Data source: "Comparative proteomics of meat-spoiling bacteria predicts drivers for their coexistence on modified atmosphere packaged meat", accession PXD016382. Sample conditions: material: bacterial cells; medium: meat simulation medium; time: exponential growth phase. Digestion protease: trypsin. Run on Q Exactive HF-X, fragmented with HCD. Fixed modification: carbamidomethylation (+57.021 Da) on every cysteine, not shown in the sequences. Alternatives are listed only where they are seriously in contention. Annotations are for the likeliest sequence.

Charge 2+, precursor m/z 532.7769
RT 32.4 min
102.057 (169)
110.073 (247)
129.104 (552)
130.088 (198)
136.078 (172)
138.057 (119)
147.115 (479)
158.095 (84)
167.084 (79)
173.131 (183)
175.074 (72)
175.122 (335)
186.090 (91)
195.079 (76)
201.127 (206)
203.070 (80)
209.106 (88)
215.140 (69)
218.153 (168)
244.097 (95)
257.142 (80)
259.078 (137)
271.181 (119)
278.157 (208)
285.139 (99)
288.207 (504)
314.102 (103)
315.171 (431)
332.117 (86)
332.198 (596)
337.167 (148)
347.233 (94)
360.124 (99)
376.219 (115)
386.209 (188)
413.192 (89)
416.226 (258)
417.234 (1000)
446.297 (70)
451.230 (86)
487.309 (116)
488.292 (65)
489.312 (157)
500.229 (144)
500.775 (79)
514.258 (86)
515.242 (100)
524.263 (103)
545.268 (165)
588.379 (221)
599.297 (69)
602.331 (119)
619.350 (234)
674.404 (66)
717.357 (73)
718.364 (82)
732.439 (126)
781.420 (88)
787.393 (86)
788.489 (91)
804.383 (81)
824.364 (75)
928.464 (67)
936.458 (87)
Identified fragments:
y1+ 147.115
y2+ 278.157
b7+ 787.393
y1-NH3+ 130.088
precursor-NH3++ 524.263
Top hit: KTDDVIDMK
ID confidence: low
Runners-up: M(ox)NEEVVTVK - very low
More than one peptide fits the precursor and some of the fragments.
Measured neutral mass: 1063.539 Da